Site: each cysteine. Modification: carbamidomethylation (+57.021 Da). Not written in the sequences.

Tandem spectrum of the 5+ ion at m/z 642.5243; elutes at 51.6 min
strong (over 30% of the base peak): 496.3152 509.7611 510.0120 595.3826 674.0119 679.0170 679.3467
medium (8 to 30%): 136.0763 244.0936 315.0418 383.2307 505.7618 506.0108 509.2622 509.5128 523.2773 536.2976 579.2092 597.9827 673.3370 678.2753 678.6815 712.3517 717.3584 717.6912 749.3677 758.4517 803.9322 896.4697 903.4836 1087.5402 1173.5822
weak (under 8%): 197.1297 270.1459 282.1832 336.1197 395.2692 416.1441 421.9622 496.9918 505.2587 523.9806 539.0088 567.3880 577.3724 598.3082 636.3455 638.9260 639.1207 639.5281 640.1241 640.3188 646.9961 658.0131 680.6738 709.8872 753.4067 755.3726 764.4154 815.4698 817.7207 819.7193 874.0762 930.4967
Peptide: TPALIVYGDQDPM[Oxidation]GQTSFEHLKQLPNHR (confidence 0.99)
Formula: C141H218N40O44S
Monoisotopic mass: 3207.5771 Da
Measured neutral mass: 3207.585 Da
Stretches of unproven order: T1-A3, G14-Q15, F18-K22, Q23-L24, P25-R28
Assignments: 136.0763 -> Imm-Y | 244.0936 -> int DQ | 270.1459 -> b3 | 282.1832 -> int PAL | 336.1197 -> int YGD | 383.2307 -> b4 | 395.2692 -> int PALI | 416.1441 -> int GDQD | 496.3152 -> b5 | 523.2773 -> y4 | 567.3880 -> a6 | 577.3724 -> b6-H2O | 595.3826 -> b6 | 597.9827 -> y15^3 | 638.9260 -> precursor-H2O^5 | 639.1207 -> precursor-NH3^5 | 646.9961 -> y16^3 | 679.3467 -> y17^3 | 709.8872 -> y11^2 | 717.6912 -> y18^3 | 753.4067 -> y12^2 | 758.4517 -> b7 | 764.4154 -> y6 | 803.9322 -> y13^2 | 815.4698 -> b8 | 817.7207 -> y21^3 | 896.4697 -> y15^2 | 930.4967 -> b9 | 1173.5822 -> b11

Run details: Source species: Homo sapiens. The peptides result from digestion with trypsin. The method of fragmentation was HCD.